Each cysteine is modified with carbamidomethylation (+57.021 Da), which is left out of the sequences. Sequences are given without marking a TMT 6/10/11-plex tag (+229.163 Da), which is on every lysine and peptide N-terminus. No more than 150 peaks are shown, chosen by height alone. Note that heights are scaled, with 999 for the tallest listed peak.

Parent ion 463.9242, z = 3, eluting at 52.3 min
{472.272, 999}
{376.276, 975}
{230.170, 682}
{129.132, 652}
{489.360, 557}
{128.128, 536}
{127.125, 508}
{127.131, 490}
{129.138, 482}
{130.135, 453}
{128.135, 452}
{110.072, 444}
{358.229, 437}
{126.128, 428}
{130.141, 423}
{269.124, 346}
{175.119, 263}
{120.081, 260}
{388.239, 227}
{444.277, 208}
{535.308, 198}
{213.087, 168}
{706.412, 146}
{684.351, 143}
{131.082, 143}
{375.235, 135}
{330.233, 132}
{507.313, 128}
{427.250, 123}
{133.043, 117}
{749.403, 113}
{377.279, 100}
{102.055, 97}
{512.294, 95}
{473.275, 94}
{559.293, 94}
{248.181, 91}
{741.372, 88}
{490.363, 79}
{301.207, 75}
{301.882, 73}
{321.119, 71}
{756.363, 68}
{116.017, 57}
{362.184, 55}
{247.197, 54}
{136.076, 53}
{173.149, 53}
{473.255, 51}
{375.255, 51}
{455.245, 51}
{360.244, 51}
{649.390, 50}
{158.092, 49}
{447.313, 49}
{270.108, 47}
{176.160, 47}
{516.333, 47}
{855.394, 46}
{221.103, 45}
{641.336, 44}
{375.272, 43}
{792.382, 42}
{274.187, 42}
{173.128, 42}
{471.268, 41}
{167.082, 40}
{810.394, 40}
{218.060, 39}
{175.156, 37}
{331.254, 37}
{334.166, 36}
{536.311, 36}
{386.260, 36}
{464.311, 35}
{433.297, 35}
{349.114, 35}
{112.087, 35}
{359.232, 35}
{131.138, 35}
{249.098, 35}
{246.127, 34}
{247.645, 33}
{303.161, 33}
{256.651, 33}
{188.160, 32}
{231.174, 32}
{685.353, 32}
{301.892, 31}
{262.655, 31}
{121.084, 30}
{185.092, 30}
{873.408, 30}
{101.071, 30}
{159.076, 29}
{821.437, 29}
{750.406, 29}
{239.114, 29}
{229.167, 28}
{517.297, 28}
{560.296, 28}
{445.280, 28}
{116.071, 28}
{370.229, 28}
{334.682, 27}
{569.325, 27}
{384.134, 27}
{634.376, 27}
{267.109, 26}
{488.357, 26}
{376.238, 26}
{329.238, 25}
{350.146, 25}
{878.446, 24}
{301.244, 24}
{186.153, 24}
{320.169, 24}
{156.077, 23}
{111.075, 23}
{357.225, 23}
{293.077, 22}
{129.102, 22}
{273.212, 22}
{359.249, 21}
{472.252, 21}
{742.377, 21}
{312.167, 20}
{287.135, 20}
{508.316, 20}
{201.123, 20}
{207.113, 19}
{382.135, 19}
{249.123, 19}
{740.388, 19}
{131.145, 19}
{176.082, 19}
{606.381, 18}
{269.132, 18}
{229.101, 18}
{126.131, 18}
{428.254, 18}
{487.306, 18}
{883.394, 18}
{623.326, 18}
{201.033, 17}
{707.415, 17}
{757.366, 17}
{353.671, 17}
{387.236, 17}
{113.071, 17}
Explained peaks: 376.276 is y_1+ | 489.360 is y_2+ | 649.390 is y_3+ | 706.412 is y_4+ | 821.437 is y_5+ | 358.229 is b_1+ | 472.272 is b_2+ | 569.325 is b_3+ | 684.351 is b_4+ | 741.372 is b_5+ | 359.249 is y_1-NH3+ | 455.245 is b_2-NH3+ | 883.394 is b_6-H2O+ | 330.233 is a_1+ | 444.277 is a_2+ | 270.108 is int. PDG | 101.071 is Q immonium | 133.043 is C(cam) immonium | 230.170 is tag ion | 126.128 is reporter | 126.131 is reporter | 127.125 is reporter | 127.131 is reporter | 128.128 is reporter | 128.135 is reporter | 129.132 is reporter | 129.138 is reporter | 130.135 is reporter | 130.141 is reporter | 131.138 is reporter | 131.145 is reporter | 231.174 is tag ion 13C | 359.232 is b_1+ 13C | 377.279 is y_1+ 13C | 445.280 is a_2+ 13C | 473.275 is b_2+ 13C | 490.363 is y_2+ 13C | 685.353 is b_4+ 13C | 707.415 is y_4+ 13C | 742.377 is b_5+ 13C
Leading candidate: QNPDGCLK [confident]
Monoisotopic mass: 1388.7488 Da
Bonds covered: 7 of 7
Source protein: Basement membrane-specific heparan sulfate proteoglycan core protein (Hspg2, Q05793)
Position in protein: 916-923
Species: Mus musculus
Precursor neutral mass: 1388.751 Da

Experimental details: Taxon: Mus musculus. The sample: material: heart; mixed conditions: sexes and strains or genotypes in one TMT set; fraction: 3. Digest: trypsin. Instrument and fragmentation method: Q Exactive HF, HCD.